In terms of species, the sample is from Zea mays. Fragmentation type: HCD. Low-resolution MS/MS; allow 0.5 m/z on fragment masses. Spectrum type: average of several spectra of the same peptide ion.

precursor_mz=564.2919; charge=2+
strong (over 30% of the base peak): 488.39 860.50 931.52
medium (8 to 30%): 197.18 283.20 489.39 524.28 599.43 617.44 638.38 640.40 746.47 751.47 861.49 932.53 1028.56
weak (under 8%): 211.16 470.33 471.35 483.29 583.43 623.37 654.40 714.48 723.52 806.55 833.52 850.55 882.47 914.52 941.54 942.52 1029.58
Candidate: VPANEEPIMK (confidence 99%)
Formula: C49H82N12O16S | Order taken from the database: P7-I8, M9-K10
Identified fragments: 488.39 y(4), 617.44 y(5), 746.47 y(6), 860.50 y(7), 931.52 y(8), 1028.56 y(9), 197.18 b(2), 640.40 b(6), 850.55 b(8), 470.33 y(4)-H2O, 599.43 y(5)-H2O, 914.52 y(8)-NH3, 623.37 b(6)-NH3, 833.52 b(8)-NH3, 489.39 y(4) 13C, 861.49 y(7) 13C, 932.53 y(8) 13C, 1029.58 y(9) 13C